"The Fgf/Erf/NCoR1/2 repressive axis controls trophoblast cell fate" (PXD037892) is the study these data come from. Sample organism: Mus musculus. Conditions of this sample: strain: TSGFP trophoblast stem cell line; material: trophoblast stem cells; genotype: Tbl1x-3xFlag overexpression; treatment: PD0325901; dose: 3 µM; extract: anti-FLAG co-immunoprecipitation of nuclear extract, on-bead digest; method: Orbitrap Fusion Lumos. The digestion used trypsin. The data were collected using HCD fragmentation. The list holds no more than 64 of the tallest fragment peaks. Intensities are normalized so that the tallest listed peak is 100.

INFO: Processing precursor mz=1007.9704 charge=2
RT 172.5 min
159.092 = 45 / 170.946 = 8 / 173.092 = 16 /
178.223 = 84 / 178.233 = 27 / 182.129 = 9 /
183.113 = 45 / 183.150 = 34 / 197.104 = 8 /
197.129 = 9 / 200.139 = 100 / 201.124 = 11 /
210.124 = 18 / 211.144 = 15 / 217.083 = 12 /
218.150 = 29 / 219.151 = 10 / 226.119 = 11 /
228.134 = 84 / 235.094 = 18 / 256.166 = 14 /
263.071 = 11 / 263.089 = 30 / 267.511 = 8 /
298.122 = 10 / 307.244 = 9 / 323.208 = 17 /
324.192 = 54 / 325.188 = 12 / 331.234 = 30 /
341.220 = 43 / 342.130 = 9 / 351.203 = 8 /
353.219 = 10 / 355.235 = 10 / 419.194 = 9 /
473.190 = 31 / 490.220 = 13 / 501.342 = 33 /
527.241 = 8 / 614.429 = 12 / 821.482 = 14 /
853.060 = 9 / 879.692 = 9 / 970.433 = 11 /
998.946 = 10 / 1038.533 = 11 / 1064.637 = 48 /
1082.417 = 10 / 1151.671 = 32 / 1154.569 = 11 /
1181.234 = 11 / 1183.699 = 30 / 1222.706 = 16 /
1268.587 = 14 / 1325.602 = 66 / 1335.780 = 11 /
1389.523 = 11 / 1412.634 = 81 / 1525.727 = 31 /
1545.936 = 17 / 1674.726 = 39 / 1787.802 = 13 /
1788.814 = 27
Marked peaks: 218.150 -> y(2) +AK, 331.234 -> y(3) +L, 501.342 -> y(5) +GI, 614.429 -> y(6) +I, 1038.533 -> y(10), 1268.587 -> y(12) +DD, 1325.602 -> y(13) +G, 1412.634 -> y(14) +S, 1525.727 -> y(15) +L, 1674.726 -> y(16) +C[Methylthio], 1787.802 -> y(17) +I, 228.134 -> b(2) +QV, 341.220 -> b(3) +I, 490.220 -> b(4) +C[Methylthio], 201.124 -> y(2)-NH3, 210.124 -> b(2)-H2O, 323.208 -> b(3)-H2O, 324.192 -> b(3)-NH3, 473.190 -> b(4)-NH3, 200.139 -> a(2), 235.094 -> int. IC[Methylthio]-CO, 263.089 -> int. IC[Methylthio], 355.235 -> int. GILA, 1788.814 -> y(17) isotope
Best match: QVIC[Methylthio]LSGDDSSTC[Methylthio]IGILAK (very high, 99%)
PTMs: methylthio (MMTS) blocking on C4 and methylthio (MMTS) blocking on C13 | Chemical formula: C82H143N21O29S4 | Monoisotopic mass: 2013.9243 Da | Matched intensity: 54% | Cleavages seen: 11 of 18 | Observed mass: 2013.926 Da